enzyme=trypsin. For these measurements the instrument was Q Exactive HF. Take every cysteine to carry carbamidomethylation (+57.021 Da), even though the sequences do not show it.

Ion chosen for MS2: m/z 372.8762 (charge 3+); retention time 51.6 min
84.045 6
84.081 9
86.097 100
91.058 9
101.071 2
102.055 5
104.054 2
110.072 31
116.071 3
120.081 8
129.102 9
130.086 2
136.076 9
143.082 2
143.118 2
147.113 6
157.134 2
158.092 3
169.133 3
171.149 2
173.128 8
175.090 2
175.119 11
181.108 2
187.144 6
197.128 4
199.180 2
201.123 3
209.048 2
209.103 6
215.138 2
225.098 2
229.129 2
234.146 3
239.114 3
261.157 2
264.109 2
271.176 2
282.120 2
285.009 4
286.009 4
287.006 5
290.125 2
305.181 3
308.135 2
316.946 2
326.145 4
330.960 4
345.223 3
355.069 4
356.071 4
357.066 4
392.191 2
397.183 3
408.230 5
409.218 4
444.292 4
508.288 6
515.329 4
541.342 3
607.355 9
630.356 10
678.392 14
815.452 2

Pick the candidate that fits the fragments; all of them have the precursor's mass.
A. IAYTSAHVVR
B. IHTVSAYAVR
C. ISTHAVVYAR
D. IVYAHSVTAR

Select C (ISTHAVVYAR).

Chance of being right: 99%
Peak annotations:
175.12	y1
409.22	y3
508.29	y4
607.36	y5
678.39	y6
815.45	y7
408.23	y7^2
201.12	b2
158.09	y1-NH3
229.13	y2-NH3
392.19	y3-NH3
173.13	a2
181.11	int(HA-CO)
209.10	int(HA)
239.11	int(TH)
308.14	int(STH-H2O)
326.15	int(STH)
397.18	int(STHA)
86.10	immonium L/I
110.07	immonium H
136.08	immonium Y